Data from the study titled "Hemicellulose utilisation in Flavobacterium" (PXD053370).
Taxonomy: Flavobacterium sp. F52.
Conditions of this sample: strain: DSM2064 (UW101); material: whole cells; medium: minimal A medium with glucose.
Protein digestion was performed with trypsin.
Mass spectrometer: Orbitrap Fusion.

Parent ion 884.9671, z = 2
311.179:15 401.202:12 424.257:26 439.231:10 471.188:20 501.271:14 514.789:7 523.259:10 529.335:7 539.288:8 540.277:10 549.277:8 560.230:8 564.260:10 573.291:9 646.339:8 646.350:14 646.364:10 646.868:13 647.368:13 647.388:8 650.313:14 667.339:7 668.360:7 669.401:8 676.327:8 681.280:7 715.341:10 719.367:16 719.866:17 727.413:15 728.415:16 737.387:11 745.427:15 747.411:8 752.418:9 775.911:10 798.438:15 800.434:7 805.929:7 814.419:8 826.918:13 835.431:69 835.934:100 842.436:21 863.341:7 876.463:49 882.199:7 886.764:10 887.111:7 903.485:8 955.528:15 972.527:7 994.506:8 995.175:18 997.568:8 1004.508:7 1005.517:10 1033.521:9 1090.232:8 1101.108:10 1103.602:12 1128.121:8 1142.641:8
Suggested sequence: VPNLNEFIDYYILR, 0.90
PTMs: none
Error: +0.0 ppm
Intensity explained: 41%
Cleavages seen: 6 of 13
Stretches of unproven order: P2-L4, N5-E6, Y10-R14
Annotation: 424.257 b4, 439.231 internal-PNLN, 650.313 b6-NH3, 667.339 b6, 715.341 internal-PNLNEF, 727.413 y5, 814.419 b7, 826.918 y13-NH3++, 835.431 y13++, 835.934 y13++ M+1, 842.436 y6, 876.463 precursor-NH3++, 955.528 y7